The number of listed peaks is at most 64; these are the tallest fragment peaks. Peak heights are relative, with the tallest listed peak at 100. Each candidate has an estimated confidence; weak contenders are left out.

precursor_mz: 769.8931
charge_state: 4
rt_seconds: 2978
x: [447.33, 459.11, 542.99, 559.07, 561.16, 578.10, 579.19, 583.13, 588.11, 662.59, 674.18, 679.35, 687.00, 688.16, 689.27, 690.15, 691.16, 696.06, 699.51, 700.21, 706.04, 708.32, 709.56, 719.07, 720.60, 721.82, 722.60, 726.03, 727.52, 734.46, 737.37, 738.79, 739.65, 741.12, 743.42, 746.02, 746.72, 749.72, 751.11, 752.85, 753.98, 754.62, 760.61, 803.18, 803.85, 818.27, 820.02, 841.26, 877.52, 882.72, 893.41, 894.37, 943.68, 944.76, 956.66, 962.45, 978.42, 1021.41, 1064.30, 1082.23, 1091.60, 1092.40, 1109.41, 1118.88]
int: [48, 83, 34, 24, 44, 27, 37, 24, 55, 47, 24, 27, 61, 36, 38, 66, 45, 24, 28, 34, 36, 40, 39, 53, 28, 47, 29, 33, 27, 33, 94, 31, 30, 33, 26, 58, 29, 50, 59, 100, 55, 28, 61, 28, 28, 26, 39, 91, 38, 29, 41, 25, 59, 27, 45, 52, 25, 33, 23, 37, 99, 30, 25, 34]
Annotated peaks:
mz,ion
841.26,y(8)
687.00,y(6)
956.66,y(18)^2+
877.52,y(16)^2+
688.16,y(6) 13C
1118.88,b(20)^2+
1021.41,y(19)^2+
679.35,b(18)^3+
583.13,b(10)^2+
Match: ALSDHHVYLEGTLLKPNM[+15.9949]VTPGHACTQK [0.35] or ALSDHHVYLEGTLLKPNMVTP[+15.9949]GHACTQK [0.20] or none of these [0.45]
Same sequence; the site is what is uncertain.
Observed mass: 3075.543 Da

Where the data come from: Proteins were proteolysed with trypsin. The data were collected using CID fragmentation. The fragment scans are low resolution (about ±0.5 m/z).